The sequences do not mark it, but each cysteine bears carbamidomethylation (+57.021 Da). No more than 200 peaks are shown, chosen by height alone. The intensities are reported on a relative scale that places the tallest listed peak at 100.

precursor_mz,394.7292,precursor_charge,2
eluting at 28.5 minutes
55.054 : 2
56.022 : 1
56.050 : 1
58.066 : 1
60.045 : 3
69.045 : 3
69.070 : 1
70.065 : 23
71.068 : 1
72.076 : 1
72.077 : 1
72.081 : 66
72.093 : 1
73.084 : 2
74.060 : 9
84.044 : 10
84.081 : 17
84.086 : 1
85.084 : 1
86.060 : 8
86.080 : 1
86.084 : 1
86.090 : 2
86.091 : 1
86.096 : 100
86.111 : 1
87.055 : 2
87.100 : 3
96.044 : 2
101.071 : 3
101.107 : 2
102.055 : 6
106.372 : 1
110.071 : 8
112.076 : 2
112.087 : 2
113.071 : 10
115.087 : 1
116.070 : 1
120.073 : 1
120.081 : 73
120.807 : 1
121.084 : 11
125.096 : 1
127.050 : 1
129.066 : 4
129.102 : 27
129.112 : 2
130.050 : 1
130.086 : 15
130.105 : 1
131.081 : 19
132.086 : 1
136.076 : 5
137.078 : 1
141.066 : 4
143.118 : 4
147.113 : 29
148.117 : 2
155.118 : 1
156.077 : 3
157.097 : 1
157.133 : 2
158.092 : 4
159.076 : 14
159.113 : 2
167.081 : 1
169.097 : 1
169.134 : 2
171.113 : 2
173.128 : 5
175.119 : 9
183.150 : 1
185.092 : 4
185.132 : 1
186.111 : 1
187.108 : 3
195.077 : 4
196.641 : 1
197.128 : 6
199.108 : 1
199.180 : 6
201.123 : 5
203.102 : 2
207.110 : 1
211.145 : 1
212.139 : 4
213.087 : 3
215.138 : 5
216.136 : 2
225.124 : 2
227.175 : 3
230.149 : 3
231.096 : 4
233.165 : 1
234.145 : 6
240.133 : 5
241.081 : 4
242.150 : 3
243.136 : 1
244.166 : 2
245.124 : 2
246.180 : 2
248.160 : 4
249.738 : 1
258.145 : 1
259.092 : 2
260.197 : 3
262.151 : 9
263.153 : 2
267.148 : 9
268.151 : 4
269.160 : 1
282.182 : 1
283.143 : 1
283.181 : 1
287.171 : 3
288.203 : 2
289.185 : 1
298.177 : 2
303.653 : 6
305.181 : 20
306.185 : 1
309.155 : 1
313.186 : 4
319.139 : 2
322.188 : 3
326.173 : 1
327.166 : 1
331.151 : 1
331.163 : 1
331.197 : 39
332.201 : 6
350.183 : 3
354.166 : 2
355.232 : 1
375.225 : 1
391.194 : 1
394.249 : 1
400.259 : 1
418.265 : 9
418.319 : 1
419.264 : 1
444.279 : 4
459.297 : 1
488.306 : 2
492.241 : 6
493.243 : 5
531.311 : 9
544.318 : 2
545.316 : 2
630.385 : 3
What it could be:
  GTVSLPSK [99%]
Modified residues: none | Chemical formula: C34H61N9O12 | Explained intensity: 54% | Bond coverage: 6 of 7 | Protein's organism: Homo sapiens
Peak identities: imm(L/I) (86.096), imm(V) (72.081), y(3) (331.197), y(1) (147.113), y(1)-H2O (129.102), imm(P) (70.065), a(2) (131.081), imm(K-NH3) (84.081), y(1)-NH3 (130.086), b(2) (159.076), y(5) (531.311), imm(T) (74.060), y(2) (234.145), y(3)+i (332.201), int. TV-CO (173.128), b(3)-H2O (240.133), int. TV (201.123), y(4) (444.279), int. PS (185.092), b(2)-H2O (141.066), y(3)-H2O (313.186), int. VS (187.108), imm(L/I)+i (87.100), imm(S) (60.045), a(3) (230.149), y(6) (630.385), int. VS-CO (159.113), imm(V)+i (73.084), y(2)-H2O (216.136), int. SLP (298.177), imm(K) (101.107), y(1)+i (148.117), int. LP (211.145), b(3) (258.145), int. PS-H2O (167.081), a(2)+i (132.086), int. LP-CO (183.150), imm(K-NH3)+i (85.084), b(4)-H2O (327.166), int. VS-H2O (169.097), int. PS-CO (157.097), imm(P)+i (71.068)

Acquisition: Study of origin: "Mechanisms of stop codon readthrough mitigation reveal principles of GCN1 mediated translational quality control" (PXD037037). The study's record names Caenorhabditis elegans and Homo sapiens. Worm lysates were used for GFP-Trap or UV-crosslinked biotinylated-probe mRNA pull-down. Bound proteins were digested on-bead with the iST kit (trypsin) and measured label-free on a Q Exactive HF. The protein sample was treated with trypsin for digestion. These are HCD spectra acquired on Q Exactive HF.